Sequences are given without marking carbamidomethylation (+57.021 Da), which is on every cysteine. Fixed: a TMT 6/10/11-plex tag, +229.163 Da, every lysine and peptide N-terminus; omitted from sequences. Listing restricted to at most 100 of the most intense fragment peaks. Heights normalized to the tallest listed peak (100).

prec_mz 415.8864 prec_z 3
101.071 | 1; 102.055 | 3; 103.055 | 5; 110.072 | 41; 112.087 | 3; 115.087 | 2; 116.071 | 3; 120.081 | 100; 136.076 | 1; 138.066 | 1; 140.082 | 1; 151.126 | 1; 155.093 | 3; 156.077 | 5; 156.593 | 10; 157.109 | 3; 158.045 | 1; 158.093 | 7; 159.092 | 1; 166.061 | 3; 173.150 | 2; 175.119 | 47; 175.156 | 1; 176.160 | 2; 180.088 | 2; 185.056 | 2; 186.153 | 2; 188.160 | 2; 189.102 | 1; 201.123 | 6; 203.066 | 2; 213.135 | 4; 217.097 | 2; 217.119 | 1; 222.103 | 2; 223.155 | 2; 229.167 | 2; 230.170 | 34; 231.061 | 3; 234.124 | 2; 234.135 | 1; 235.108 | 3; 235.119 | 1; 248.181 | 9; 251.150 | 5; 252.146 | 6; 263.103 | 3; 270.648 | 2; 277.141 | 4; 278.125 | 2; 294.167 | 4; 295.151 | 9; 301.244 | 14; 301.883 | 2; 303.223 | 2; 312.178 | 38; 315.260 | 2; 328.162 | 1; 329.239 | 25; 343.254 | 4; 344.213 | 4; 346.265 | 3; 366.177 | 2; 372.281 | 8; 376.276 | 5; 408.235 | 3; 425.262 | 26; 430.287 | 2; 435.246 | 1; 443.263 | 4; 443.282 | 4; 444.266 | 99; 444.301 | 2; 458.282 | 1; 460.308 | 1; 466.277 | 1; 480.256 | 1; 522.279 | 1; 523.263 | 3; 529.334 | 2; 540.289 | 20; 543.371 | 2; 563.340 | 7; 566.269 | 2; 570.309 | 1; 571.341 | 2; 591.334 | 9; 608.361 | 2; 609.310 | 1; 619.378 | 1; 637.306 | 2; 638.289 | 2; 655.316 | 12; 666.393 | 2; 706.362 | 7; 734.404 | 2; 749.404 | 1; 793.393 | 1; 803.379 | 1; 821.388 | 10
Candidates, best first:
1. VDFDDIHR [secure, 99%]
Explained intensity: 79%
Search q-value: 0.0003
Measured neutral mass: 1244.637 Da
Order not shown by the fragments: none
Explained peaks:
| m/z | ion |
|---|---|
| 175.12 | y1+ |
| 312.18 | y2+ |
| 156.59 | y2++ |
| 425.26 | y3+ |
| 213.14 | y3++ |
| 540.29 | y4+ |
| 270.65 | y4++ |
| 655.32 | y5+ |
| 328.16 | y5++ |
| 329.24 | b1+ |
| 444.27 | b2+ |
| 591.33 | b3+ |
| 706.36 | b4+ |
| 821.39 | b5+ |
| 157.11 | y1-H2O+ |
| 158.09 | y1-NH3+ |
| 294.17 | y2-H2O+ |
| 295.15 | y2-NH3+ |
| 408.24 | y3-NH3+ |
| 522.28 | y4-H2O+ |
| 523.26 | y4-NH3+ |
| 637.31 | y5-H2O+ |
| 638.29 | y5-NH3+ |
| 803.38 | b5-H2O+ |
| 301.24 | a1+ |
| 563.34 | a3+ |
| 793.39 | a5+ |
| 203.07 | internal DD-CO |
| 223.16 | internal IH-CO |
| 231.06 | internal DD |
| 235.11 | internal DF-CO |
| 251.15 | internal IH |
| 263.10 | internal DF |
| 366.18 | internal DIH |
| 110.07 | Imm-H |
| 112.09 | Imm-R-NH3 |
| 120.08 | Imm-F |
| 230.17 | tag ion |

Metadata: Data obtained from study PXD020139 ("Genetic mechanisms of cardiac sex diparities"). The sample was taken from Mus musculus. Recorded for this sample: material: heart; mixed conditions: sexes and strains or genotypes in one TMT set; fraction: 3. Digest: trypsin. Instrument = Q Exactive HF; fragmentation = HCD.